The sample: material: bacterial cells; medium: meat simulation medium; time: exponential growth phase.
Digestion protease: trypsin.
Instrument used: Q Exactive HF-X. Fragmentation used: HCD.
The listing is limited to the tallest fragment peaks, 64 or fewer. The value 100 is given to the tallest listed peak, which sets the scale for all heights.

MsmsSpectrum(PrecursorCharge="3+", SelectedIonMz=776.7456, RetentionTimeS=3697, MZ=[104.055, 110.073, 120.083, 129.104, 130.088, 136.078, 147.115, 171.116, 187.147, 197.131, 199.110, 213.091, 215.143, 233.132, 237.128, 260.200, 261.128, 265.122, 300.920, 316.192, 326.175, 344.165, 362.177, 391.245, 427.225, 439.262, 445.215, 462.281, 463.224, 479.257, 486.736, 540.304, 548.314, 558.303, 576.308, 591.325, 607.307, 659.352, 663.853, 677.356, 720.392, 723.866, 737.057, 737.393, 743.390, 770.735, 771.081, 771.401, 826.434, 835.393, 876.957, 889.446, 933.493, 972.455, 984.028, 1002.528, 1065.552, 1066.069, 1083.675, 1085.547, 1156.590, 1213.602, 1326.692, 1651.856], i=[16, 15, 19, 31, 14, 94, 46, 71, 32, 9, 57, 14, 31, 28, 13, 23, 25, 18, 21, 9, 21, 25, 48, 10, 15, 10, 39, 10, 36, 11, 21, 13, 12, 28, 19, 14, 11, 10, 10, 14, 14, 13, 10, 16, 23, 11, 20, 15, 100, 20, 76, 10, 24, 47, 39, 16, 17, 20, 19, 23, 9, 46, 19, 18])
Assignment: TPYTITPDILGALHEDEAMLK (firm, 98%)
Chemical formula: C104H166N24O34S | Calculated mass: 2327.1719 Da | Precursor error: +18.5 ppm | Matched intensity: 88% | Cleavages seen: 17 of 20 | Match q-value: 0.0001 | Protein's organism: Brochothrix thermosphacta | Stretches of unproven order: T1-P2, P7-D8, E15-D16
Peaks accounted for: 104.055: imm. M | 110.073: imm. H | 129.104: y1-H2O | 130.088: y1-NH3 | 136.078: imm. Y | 147.115: y1 | 171.116: a2 | 187.147: int(TI-CO) | 197.131: int(TI-H2O) | 199.110: b2 | 213.091: int(PD) | 215.143: int(TI) | 233.132: int(PY-CO) | 237.128: int(YT-CO) | 260.200: y2 | 261.128: int(PY) | 265.122: int(YT) | 316.192: int(TIT) | 326.175: int(PDI) | 344.165: b3-H2O | 362.177: b3 | 391.245: y3 | 427.225: int(ITPD) | 439.262: int(PDIL) | 445.215: b4-H2O | 462.281: y4 | 463.224: b4 | 479.257: int(YTIT) | 486.736: y8(2+) | 548.314: a5 | 558.303: b5-H2O | 576.308: b5 | 591.325: y5 | 607.307: y11(2+) | 659.352: b6-H2O | 663.853: y12(2+) | 677.356: b6 | 720.392: y13(2+) | 770.735: precursor-H2O(3+) | 826.434: y15(2+) | 835.393: y7 | 876.957: y16(2+) | 889.446: b8 | 933.493: y17(2+) | 972.455: y8 | 984.028: y18(2+) | 1002.528: b9 | 1065.552: y19(2+) | 1085.547: y9 | 1156.590: y10 | 1213.602: y11 | 1326.692: y12 | 1651.856: y15